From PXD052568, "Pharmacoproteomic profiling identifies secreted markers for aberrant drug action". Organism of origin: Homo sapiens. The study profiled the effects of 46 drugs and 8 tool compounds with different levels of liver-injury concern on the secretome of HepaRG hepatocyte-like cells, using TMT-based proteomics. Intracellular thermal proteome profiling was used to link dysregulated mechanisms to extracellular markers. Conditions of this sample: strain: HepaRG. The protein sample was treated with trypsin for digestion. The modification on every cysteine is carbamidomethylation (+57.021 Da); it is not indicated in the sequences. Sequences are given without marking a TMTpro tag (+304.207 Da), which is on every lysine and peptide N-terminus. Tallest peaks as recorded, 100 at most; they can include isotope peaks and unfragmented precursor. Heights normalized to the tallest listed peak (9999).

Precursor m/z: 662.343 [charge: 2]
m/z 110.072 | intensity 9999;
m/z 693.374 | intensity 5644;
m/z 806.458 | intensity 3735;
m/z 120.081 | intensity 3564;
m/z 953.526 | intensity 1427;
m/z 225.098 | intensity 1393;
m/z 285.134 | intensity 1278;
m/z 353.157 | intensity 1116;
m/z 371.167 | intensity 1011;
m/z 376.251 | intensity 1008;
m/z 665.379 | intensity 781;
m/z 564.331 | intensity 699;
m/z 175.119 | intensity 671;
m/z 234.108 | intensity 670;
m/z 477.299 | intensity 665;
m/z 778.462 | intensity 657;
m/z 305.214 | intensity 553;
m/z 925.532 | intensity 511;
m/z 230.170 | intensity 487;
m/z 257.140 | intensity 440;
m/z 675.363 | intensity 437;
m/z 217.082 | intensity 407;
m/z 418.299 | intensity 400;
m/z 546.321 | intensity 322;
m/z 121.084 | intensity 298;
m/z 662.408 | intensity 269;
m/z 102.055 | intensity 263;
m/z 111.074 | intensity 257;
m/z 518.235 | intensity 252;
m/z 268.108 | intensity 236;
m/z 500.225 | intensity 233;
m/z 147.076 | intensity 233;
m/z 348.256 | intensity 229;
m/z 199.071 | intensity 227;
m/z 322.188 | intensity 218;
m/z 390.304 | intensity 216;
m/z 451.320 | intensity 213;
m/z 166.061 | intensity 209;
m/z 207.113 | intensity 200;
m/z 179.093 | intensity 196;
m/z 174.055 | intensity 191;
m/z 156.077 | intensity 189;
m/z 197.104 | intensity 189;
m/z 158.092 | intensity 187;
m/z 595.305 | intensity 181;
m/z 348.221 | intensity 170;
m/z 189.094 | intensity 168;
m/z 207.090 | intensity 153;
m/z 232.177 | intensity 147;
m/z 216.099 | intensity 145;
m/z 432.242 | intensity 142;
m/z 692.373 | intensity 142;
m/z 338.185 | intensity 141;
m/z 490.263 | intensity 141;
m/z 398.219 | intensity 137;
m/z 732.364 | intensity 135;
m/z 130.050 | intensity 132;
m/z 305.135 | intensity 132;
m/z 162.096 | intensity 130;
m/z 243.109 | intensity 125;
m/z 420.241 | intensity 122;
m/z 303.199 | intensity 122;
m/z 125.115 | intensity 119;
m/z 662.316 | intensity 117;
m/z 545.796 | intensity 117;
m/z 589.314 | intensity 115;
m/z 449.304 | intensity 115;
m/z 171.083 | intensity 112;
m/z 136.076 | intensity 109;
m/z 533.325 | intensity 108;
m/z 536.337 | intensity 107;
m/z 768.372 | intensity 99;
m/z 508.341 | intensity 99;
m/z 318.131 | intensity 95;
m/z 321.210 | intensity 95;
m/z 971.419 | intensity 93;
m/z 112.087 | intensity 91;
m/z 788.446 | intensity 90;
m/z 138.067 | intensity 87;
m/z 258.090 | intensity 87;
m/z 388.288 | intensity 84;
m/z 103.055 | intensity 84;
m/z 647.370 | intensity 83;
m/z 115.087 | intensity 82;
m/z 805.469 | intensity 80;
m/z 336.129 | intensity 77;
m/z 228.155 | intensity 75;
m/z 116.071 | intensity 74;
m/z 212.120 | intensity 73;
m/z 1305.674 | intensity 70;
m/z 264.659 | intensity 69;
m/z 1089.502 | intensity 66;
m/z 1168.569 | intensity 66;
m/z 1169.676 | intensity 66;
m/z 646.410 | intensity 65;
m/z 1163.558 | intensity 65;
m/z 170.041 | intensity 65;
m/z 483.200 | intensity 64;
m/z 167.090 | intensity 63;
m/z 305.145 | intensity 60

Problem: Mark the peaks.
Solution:
y1+ 147.08
y2+ 234.11
y3+ 371.17
y4+ 518.24
b1+ 376.25
b2+ 477.30
b3+ 564.33
b4+ 693.37
b5+ 806.46
b6+ 953.53
b7++ 545.80
b8++ 589.31
y2-H2O+ 216.10
y2-NH3+ 217.08
y3-H2O+ 353.16
y4-H2O+ 500.23
b3-H2O+ 546.32
b4-H2O+ 675.36
b5-H2O+ 788.45
a1+ 348.26
a2+ 449.30
a3+ 536.34
a4+ 665.38
a5+ 778.46
a6+ 925.53
internal HS-CO 197.10
internal HS 225.10
internal FH-CO 257.14
internal FH 285.13
internal TSE 318.13
internal IFH 398.22
Imm-E 102.06
Imm-H 110.07
Imm-F 120.08
intact tag 305.21
Imm-H M+1 111.07
Imm-F M+1 121.08

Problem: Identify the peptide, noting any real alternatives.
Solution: ATSEIFHSQ (probable, 90%)

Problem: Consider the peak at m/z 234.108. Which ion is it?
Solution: m/z 234.108: y2+, the last 2 residues (SQ), charge 1+.

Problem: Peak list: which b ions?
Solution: b1, b2, b3, b4, b5, b6, b7 and b8.